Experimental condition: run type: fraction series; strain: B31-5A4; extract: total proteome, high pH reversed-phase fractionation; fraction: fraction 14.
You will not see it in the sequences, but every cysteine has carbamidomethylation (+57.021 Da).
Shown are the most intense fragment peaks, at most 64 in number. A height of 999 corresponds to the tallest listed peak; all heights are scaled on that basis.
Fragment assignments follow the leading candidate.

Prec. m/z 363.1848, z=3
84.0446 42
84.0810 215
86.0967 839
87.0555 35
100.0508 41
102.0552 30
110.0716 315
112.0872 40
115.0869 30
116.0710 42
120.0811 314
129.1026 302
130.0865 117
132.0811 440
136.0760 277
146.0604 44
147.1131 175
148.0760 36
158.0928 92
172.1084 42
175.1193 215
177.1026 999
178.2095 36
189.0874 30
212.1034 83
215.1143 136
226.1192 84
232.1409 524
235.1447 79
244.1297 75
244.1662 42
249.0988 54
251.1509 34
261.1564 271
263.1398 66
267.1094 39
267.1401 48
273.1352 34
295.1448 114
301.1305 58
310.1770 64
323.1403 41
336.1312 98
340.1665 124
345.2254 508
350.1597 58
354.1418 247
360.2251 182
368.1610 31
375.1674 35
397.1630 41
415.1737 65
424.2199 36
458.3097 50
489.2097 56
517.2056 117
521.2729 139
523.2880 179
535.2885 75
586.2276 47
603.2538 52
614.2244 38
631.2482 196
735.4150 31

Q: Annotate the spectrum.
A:
175.1193  y1 +R
232.1409  y2 +G
345.2254  y3 +L
177.1026  b3^2 +SHK
158.0928  y1-NH3
215.1143  y2-NH3
244.1297  int. KD
84.0446  Q-NH3 immonium
84.0810  K-NH3 immonium
86.0967  L/I immonium
110.0716  H immonium
112.0872  R-NH3 immonium

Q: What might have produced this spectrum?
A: SHKDM(ox)QLGR
Confidence: highly likely, 90%

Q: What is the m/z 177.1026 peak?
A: What appears at m/z 177.1026 is b3^2, namely the first 3 residues (SHK), charge 2+.

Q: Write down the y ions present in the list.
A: y1, y2 and y3.

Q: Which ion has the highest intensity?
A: Peak m/z 177.1026 -> b3^2: the first 3 residues (SHK), charge 2+.

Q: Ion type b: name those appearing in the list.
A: b3.